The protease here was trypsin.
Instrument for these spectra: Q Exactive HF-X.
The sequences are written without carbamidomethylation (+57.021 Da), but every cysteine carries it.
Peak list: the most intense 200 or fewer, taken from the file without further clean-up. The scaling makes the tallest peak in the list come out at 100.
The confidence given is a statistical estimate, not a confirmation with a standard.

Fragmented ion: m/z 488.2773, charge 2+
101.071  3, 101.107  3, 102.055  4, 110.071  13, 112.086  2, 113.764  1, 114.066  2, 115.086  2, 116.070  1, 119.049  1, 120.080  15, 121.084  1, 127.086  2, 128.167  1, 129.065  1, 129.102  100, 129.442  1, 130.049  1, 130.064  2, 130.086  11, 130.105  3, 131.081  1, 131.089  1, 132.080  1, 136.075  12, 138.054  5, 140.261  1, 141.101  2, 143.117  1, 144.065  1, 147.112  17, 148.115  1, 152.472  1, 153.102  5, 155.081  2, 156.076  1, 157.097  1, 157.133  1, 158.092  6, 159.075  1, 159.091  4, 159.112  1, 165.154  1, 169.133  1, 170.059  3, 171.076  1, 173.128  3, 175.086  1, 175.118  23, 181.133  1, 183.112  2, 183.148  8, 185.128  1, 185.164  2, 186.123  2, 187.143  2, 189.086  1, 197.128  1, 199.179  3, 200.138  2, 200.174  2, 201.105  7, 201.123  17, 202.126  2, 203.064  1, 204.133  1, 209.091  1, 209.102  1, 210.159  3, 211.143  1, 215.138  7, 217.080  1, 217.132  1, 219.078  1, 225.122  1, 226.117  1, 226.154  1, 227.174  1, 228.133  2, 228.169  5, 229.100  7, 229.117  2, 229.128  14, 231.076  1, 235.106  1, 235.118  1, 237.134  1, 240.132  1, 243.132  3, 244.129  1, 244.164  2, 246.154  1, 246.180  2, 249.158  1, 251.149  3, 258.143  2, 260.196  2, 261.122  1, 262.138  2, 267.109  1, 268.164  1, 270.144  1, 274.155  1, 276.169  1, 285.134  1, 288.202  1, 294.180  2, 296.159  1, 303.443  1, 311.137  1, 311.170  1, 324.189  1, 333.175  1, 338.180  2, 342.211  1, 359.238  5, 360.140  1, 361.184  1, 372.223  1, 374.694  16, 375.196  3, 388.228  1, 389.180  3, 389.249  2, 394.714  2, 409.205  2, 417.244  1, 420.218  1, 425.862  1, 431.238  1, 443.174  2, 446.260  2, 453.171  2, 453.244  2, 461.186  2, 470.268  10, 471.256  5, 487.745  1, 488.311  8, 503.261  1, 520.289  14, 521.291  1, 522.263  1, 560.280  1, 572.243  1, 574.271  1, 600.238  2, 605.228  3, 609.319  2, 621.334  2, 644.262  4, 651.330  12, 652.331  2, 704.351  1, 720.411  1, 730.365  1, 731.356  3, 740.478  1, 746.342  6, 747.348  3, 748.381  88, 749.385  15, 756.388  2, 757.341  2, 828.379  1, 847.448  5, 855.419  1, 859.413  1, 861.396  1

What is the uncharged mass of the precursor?
Using (m/z − 1.00728) × 2, the mass is 974.540 Da.

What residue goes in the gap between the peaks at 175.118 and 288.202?
Subtraction gives 113.084, which matches the residue mass of leucine or isoleucine (L/I) (113.084).

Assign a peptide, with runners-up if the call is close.
1. KVPMMTLR (firm, 99%)

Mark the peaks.
175.12 = y1, 288.20 = y2, 389.25 = y3, 520.29 = y4, 651.33 = y5, 748.38 = y6, 374.69 = y6^2, 847.45 = y7, 228.17 = b2, 158.09 = y1-NH3, 372.22 = y3-NH3, 503.26 = y4-NH3, 730.37 = y6-H2O, 731.36 = y6-NH3, 210.16 = b2-H2O, 211.14 = b2-NH3, 101.11 = a1, 200.17 = a2, 360.14 = int(PMM), 461.19 = int(PMMT), 574.27 = int(PMMTL), 112.09 = imm(R-NH3), 375.20 = y6^2+i, 521.29 = y4+i, 652.33 = y5+i, 749.39 = y6+i